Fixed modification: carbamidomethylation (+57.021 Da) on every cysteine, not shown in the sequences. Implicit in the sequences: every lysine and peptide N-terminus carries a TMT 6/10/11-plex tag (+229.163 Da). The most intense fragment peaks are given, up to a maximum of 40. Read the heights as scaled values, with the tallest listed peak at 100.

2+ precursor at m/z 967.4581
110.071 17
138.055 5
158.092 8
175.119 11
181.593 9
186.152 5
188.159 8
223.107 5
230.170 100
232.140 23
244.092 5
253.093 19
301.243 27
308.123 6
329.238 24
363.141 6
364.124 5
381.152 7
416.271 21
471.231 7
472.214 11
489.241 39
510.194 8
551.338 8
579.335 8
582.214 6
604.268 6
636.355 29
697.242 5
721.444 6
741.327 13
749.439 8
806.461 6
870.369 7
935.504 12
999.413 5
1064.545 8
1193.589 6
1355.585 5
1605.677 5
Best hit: VSYGIGEEEHDQEGR
ID confidence: 99%
Other possibilities: none
Calculated mass: 1932.9016 Da
Explained intensity: 89%
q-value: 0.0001
From protein: DNA repair nuclease/redox regulator APEX1 (APEX1, A0A8D0T457)
Protein positions: 168-182
Observed mass: 1932.902 Da
Ions assigned: 110.07 [imm. H]; 158.09 [y1-NH3+]; 175.12 [y1+]; 230.17 [intact tag]; 232.14 [y2+]; 244.09 [internal DQ]; 253.09 [internal HD]; 301.24 [a1+]; 308.12 [internal SYG]; 329.24 [b1+]; 381.15 [internal HDQ]; 416.27 [b2+]; 471.23 [y4-H2O+]; 472.21 [y4-NH3+]; 489.24 [y4+]; 510.19 [internal EHDQ]; 551.34 [a3+]; 579.34 [b3+]; 604.27 [y5+]; 636.36 [b4+]; 721.44 [a5+]; 741.33 [y6+]; 749.44 [b5+]; 806.46 [b6+]; 870.37 [y7+]; 935.50 [b7+]; 999.41 [y8+]; 1064.55 [b8+]; 1193.59 [b9+]; 1355.59 [y12+]; 1605.68 [y14+]

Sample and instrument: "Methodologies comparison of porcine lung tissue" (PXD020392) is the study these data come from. The specimen is from Sus scrofa domesticus. The study compares lung proteomes of control pigs and pigs that breathed hydrogen sulfide, using this as a test case for MS2, SPS-MS3 and real-time-search MS3 acquisition of TMT-labelled peptides. All conditions are pooled in one TMT 11-plex, so each run holds a mix of control and H2S samples and differs only in acquisition method. Conditions of this sample: material: lung tissue; tmt mix: control and hydrogen sulfide inhalation lung samples; fraction: fraction 4. Proteins were subjected to digestion with trypsin. Fragmentation: HCD; instrument: Orbitrap Fusion Lumos.